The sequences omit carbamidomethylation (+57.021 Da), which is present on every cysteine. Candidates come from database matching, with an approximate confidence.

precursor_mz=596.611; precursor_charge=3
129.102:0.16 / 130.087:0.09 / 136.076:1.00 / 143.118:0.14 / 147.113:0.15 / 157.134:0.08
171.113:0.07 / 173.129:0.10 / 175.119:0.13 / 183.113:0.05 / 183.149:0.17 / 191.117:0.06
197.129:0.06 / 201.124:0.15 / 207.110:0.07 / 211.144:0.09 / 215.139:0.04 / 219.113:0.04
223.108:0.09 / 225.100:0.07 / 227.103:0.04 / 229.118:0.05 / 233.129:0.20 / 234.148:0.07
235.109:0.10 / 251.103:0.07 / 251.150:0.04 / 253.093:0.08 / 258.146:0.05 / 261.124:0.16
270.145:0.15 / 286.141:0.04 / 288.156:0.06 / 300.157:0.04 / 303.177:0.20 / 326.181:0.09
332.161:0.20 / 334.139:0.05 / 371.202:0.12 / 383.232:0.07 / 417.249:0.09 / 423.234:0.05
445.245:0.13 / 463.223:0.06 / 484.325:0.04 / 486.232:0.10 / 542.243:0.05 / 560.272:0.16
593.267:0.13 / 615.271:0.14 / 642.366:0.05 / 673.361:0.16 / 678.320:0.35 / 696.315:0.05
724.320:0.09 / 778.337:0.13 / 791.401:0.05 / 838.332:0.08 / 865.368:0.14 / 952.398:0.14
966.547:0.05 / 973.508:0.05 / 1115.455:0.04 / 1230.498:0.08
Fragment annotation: 129.102: y1-H2O; 130.087: y1-NH3; 136.076: imm. Y; 147.113: y1; 183.149: a2; 211.144: b2; 234.148: y2; 235.109: y4-NH3²⁺; 300.157: internal AID; 332.161: internal PYA; 371.202: y3; 417.249: a4; 445.245: b4; 486.232: y4; 560.272: internal PYAID; 615.271: y5; 673.361: b6; 778.337: y6; 865.368: y7; 952.398: y8; 1115.455: y9; 1230.498: y10
Top candidate: LPYAIDYSSYEDHSK
Certainty: very strong, 99%
Bonds covered: 12 of 14
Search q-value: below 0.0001
Measured neutral mass: 1786.811 Da

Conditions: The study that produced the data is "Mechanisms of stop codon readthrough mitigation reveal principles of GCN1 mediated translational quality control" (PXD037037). Species in the dataset: Caenorhabditis elegans and Homo sapiens. The sample was digested using trypsin. Instrument: Q Exactive HF, HCD.